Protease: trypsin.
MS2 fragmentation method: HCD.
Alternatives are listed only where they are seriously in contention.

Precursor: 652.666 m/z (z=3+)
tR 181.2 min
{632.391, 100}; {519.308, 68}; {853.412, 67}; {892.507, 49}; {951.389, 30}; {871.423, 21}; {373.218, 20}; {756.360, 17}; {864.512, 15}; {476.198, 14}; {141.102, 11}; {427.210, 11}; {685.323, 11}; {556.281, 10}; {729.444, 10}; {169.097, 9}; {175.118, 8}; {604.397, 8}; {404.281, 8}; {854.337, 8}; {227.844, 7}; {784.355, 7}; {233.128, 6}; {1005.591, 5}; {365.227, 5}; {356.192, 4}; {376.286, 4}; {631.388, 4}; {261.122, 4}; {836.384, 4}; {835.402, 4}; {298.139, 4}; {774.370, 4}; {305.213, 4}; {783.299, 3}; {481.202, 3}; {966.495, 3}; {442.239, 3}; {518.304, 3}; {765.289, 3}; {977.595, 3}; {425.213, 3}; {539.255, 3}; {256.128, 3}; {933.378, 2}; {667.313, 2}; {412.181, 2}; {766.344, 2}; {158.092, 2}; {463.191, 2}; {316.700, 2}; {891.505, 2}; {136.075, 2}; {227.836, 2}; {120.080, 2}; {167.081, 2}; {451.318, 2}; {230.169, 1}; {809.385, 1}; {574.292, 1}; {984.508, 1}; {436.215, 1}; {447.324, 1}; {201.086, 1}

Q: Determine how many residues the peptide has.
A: The peptide has 14 residues.

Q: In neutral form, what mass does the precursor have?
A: 1954.976 Da, found by subtracting 1.00728 from the m/z and multiplying the difference by 3.

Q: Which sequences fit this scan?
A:
#1 [TMTpro]-VDLPYIPAENS[Phospho]PTR: 99%

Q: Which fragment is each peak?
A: 136.08 imm(Y), 141.10 int(PA-CO), 158.09 y(1)-NH3, 169.10 int(PA), 175.12 y(1), 201.09 int(AE), 233.13 int(PY-CO), 261.12 int(PY), 298.14 int(PAE), 305.21 whole tag, 356.19 y(3)-NH3, 373.22 y(3), 376.29 a(1), 404.28 b(1), 412.18 int(PAEN), 427.21 y(8)-H3PO4++, 442.24 y(4)-H3PO4, 476.20 y(8)++, 519.31 b(2), 556.28 y(5)-H3PO4, 604.40 a(3), 632.39 b(3), 685.32 y(6)-H3PO4, 729.44 b(4), 756.36 y(7)-H3PO4, 765.29 y(6)-H2O, 783.30 y(6), 853.41 y(8)-H3PO4, 854.34 y(7), 864.51 a(5), 892.51 b(5), 933.38 y(8)-H2O, 951.39 y(8), 966.50 y(9)-H3PO4, 977.60 a(6), 1005.59 b(6)

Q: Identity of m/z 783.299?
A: Ion y(6) is the peak at m/z 783.299: the last 6 residues (ENSPTR), charge 1+.

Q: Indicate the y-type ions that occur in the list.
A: y1, y3, y6, y7 and y8.